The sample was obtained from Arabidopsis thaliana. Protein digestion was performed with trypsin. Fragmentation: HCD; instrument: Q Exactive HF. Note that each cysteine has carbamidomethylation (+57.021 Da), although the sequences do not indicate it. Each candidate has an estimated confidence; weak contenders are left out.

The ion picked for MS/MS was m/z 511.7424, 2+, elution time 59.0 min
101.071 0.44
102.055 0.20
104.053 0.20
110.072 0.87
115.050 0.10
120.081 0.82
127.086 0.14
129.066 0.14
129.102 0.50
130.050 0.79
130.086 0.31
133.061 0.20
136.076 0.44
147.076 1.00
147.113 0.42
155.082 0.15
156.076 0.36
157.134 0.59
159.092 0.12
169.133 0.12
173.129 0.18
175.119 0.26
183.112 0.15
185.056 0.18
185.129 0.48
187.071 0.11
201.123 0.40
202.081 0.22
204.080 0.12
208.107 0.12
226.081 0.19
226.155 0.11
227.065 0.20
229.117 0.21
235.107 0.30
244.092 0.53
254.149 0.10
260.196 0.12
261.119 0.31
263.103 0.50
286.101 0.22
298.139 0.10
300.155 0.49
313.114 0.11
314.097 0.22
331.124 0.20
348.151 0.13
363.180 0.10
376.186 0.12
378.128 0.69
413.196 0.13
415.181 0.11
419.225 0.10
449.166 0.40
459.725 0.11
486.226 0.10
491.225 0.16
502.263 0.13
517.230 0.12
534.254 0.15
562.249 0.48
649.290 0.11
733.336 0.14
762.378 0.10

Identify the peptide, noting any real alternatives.
IADFDLSNQ
Match confidence: 0.99
Lower-ranked matches: none

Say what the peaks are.
147.076 (y1), 120.081 (F immonium), 130.050 (y1-NH3), 378.128 (internal DFD), 157.134 (a2), 244.092 (y2-NH3), 300.155 (b3), 185.129 (b2), 562.249 (b5), 101.071 (Q immonium), 449.166 (internal ADFD), 261.119 (y2), 331.124 (y3-NH3), 534.254 (a5), 129.066 (y1-H2O), 348.151 (y3), 376.186 (internal FDL)

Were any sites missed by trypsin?
None were missed.

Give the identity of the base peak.
m/z 147.076 = y1; the last residue (Q), charge 1+.

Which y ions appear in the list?
y1, y2 and y3.